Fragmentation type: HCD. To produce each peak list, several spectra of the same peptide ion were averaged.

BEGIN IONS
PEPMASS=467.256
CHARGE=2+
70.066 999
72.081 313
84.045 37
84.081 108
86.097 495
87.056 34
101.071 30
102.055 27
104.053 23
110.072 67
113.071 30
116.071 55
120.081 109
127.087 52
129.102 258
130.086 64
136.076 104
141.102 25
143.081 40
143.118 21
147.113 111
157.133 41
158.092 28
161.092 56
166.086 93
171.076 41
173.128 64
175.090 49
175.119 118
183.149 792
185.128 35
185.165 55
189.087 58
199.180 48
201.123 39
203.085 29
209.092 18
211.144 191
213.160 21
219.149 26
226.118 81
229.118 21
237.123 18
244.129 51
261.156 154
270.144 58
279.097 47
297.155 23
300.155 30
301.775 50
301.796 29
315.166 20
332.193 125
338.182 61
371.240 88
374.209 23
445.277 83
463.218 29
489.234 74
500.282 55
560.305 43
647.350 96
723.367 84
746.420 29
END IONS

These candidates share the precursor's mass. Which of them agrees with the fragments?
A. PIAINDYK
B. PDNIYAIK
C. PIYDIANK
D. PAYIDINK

Final answer: C, PIYDIANK. A count of matched b and y ions gives 3 for A, 1 for B, 9 for C and 2 for D.

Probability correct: 99%
Fragment matches:
| m/z | ion |
|---|---|
| 147.113 | y1 +K |
| 261.156 | y2 +N |
| 332.193 | y3 +A |
| 445.277 | y4 +I |
| 560.305 | y5 +D |
| 723.367 | y6 +Y |
| 211.144 | b2 +PI |
| 374.209 | b3 +Y |
| 489.234 | b4 +D |
| 129.102 | y1-H2O |
| 130.086 | y1-NH3 |
| 244.129 | y2-NH3 |
| 315.166 | y3-NH3 |
| 183.149 | a2 |
| 157.133 | internal IA-CO |
| 185.128 | internal IA |
| 201.123 | internal DI-CO |
| 229.118 | internal DI |
| 279.097 | internal YD |
| 300.155 | internal DIA |
| 463.218 | internal YDIA |
| 70.066 | immonium P |
| 84.081 | immonium K-NH3 |
| 86.097 | immonium L/I |
| 87.056 | immonium N |
| 136.076 | immonium Y |